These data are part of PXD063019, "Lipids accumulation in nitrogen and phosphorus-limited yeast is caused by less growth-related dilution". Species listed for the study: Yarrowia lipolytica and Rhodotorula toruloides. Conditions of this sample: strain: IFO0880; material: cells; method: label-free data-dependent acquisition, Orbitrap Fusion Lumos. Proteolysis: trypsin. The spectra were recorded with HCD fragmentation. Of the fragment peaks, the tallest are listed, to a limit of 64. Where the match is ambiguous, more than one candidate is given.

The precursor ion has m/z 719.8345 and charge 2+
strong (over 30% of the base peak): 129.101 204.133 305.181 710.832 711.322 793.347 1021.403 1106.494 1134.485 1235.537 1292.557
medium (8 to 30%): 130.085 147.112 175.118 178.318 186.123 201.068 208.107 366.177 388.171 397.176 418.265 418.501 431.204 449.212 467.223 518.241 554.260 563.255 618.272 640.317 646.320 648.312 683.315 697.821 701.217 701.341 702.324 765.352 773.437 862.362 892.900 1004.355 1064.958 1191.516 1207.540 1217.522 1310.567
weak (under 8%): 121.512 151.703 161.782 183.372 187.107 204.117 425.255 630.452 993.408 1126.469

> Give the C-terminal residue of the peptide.
It is lysine (K).

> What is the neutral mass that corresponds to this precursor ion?
Result 1437.654 Da; calc: (m/z − 1.00728) × 2.

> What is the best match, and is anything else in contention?
REYNTEC[Nethylmaleimide]ITGK 99%

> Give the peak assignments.
129.101 -> y1-H2O, 130.085 -> y1-NH3, 147.112 -> y1, 186.123 -> y2-H2O, 187.107 -> y2-NH3, 204.133 -> y2, 305.181 -> y3, 388.171 -> b6-H2O++, 397.176 -> b6++, 418.265 -> y4, 431.204 -> b3-H2O, 449.212 -> b3, 563.255 -> b4, 618.272 -> b9++, 646.320 -> y5, 710.832 -> precursor-H2O++, 711.322 -> precursor-NH3++, 765.352 -> a6, 793.347 -> b6, 993.408 -> a7, 1021.403 -> b7, 1106.494 -> a8, 1134.485 -> b8, 1207.540 -> a9, 1217.522 -> b9-H2O, 1235.537 -> b9, 1292.557 -> b10

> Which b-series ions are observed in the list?
b3, b4, b6, b7, b8, b9 and b10.

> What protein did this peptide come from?
Elongation factor G, mitochondrial (FGENESH: predicted gene_2.367, A0A0K3C9M7, Rhodotorula toruloides), residues 554 to 564; the same sequence is also encoded elsewhere (other genes: 1).

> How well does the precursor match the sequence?
Referenced to the computed m/z of 719.8352, the error is -1.0 ppm.

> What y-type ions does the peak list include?
y1, y2, y3, y4 and y5.